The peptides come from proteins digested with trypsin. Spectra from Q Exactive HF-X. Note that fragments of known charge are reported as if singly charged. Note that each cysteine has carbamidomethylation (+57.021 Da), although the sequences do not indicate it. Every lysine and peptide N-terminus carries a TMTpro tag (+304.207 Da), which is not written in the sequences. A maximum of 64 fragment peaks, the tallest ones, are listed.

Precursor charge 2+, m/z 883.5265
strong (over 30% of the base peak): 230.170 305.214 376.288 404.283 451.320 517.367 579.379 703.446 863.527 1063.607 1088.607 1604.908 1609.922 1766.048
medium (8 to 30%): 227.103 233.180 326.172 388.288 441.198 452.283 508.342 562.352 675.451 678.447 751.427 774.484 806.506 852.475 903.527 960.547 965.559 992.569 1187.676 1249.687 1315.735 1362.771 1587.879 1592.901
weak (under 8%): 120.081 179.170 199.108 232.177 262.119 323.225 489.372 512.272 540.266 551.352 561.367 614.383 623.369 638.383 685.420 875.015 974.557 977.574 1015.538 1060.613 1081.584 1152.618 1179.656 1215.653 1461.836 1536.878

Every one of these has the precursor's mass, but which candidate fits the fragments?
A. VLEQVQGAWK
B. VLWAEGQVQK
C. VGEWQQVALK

B. Matching b and y ions: 7 for A, 18 for B and 4 for C.

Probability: 0.99
Marked peaks: y1 451.320; y2 579.379; y3 678.447; y4 806.506; y5 863.527; y6 992.569; y7 1063.607; y8 1249.687; y9 1362.771; b1 404.283; b2 517.367; b3 703.446; b4 774.484; b5 903.527; b6 960.547; b7 1088.607; b8 1187.676; b9 1315.735; y2-18 561.367; y2-17 562.352; y6-18 974.557; a1 376.288; a2 489.372; a3 675.451; a7 1060.613; precursor-17(2+) 875.015; precursor 1766.048; whole tag 305.214